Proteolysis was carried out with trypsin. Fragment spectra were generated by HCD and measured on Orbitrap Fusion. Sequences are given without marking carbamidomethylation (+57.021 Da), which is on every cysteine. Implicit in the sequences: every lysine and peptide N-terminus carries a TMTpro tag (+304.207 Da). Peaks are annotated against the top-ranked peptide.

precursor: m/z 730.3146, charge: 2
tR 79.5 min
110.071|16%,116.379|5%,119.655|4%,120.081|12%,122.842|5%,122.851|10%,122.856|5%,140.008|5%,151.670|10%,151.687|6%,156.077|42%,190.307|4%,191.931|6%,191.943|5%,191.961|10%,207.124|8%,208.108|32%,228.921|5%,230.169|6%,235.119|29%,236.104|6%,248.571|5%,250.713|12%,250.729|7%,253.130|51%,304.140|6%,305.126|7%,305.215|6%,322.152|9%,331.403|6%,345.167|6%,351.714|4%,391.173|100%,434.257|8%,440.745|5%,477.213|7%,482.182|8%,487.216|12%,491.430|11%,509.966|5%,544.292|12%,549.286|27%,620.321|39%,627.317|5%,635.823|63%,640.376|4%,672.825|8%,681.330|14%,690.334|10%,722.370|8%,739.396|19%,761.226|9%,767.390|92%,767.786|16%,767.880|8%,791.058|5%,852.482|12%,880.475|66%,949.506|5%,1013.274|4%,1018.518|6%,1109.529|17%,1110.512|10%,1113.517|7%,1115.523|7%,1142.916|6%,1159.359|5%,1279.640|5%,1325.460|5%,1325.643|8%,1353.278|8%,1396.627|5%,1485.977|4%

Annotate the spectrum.
* 110.07 = Imm-H
* 120.08 = Imm-F
* 156.08 = y1
* 235.12 = y2-H2O
* 253.13 = y2
* 305.22 = tag ion
* 322.15 = y3-H3PO4
* 434.26 = b1
* 482.18 = y4-H3PO4
* 549.29 = b2
* 620.32 = b3
* 681.33 = prec-H3PO4++
* 739.40 = a4
* 767.39 = b4
* 852.48 = a5
* 880.48 = b5
* 1109.53 = b7-H3PO4

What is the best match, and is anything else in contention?
EDAFLCS[Phospho]PH
Assignment confidence: very high, 99%